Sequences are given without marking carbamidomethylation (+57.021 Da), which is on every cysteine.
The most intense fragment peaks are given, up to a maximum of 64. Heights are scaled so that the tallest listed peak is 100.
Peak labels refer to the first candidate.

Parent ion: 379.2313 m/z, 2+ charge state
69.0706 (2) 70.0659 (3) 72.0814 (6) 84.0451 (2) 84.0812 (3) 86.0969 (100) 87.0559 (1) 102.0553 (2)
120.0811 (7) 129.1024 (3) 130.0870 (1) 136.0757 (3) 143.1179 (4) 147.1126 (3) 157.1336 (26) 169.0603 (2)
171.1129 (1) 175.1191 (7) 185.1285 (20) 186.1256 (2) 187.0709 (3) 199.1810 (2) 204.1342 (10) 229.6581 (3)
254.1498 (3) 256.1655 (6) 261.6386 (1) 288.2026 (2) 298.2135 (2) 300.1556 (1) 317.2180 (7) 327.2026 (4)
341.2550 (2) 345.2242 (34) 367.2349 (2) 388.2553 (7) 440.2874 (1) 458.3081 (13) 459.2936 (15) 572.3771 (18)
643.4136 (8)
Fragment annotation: 175.1191 = y1; 288.2026 = y2; 345.2242 = y3; 458.3081 = y4; 229.6581 = y4++; 187.0709 = b2; 300.1556 = b3; 169.0603 = b2-H2O; 102.0553 = a1; 143.1179 = int(GI-CO); 171.1129 = int(GI); 84.0451 = imm(E-H2O); 86.0969 = imm(L/I)
Likeliest peptide: EGIIGLR
Estimated confidence: near certain, 98%
Not ruled out: none
PTMs: none
Formula: C33H60N10O10
Monoisotopic mass: 756.4494 Da
Error: -1.8 ppm
Explained intensity: 51%
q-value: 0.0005
Order not fixed by the main ion series: E1-G2

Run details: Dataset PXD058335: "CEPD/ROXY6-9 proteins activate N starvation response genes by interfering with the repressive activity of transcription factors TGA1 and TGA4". Derived from Arabidopsis thaliana. Sample conditions: strain: Col-0; material: root; treatment: biotin 150 µM, 1 h; extract: streptavidin pull-down of biotinylated proteins. The digesting enzyme was trypsin. Instrument: Q Exactive HF. Charge deconvolution was applied to those fragments whose charge was readable.